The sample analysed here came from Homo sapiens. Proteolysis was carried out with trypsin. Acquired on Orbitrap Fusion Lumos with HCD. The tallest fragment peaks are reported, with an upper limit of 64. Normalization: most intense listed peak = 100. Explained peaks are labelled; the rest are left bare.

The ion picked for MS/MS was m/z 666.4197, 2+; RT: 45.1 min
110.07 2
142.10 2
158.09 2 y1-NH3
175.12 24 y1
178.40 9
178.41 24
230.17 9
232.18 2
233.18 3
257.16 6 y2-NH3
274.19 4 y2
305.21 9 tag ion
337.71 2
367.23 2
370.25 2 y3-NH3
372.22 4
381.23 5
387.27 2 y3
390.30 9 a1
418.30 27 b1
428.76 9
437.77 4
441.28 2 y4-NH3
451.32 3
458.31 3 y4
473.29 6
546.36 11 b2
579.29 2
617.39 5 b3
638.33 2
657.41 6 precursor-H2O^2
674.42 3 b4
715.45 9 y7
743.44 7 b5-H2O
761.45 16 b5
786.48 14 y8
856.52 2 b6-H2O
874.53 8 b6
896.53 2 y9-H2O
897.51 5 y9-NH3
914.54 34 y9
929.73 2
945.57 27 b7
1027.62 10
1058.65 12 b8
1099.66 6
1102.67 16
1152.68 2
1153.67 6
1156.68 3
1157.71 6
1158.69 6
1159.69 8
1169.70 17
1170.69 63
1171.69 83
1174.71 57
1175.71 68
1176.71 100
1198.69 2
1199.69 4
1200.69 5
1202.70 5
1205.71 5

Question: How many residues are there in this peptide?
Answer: A total of 10 residues.

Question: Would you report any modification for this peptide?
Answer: Yes, the following: a TMTpro tag on the N-terminus.

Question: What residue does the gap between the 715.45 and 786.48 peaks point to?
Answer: Delta = 71.03; match: alanine (A) (residue mass 71.04).

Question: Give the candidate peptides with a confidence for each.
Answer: (tmtpro)-LQAGSIAIVR
Match confidence: 99%

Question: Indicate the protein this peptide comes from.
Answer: Mixed lineage kinase domain-like protein (MLKL, Q8NB16), residues 235 to 244.

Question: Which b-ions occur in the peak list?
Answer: b1, b2, b3, b4, b5, b6, b7 and b8.